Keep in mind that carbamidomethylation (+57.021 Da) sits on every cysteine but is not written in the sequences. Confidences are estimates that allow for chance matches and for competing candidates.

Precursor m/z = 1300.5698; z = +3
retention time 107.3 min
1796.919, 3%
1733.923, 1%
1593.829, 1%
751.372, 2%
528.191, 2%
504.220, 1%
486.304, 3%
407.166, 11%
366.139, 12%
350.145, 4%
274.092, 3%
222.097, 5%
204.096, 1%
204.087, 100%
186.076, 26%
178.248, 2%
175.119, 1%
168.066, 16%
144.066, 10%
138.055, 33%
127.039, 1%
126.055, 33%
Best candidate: M[+15.9949]IENGSLSFLPTLR, glycosylated (about 2305 Da of glycan, composition uncertain), taking the precursor as the M+1 isotope peak
Certainty: good, 90%
Precursor neutral mass: 3898.688 Da
Marked peaks:
HexNAc fragment: 138.055
HexNAc fragment: 144.066
HexNAc-2H2O: 168.066
y(1)+: 175.119
HexNAc-H2O: 186.076
HexNAc: 204.087
HexHexNAc: 366.139
y(4)+: 486.304
b(4)+: 504.220
Hex2HexNAc: 528.191
Y0+: 1593.829
Y1+: 1796.919

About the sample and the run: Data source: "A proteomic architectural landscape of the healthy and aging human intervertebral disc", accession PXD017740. Derived from Homo sapiens. For digestion, trypsin was used. Instrument and fragmentation method: Orbitrap Fusion Lumos, HCD.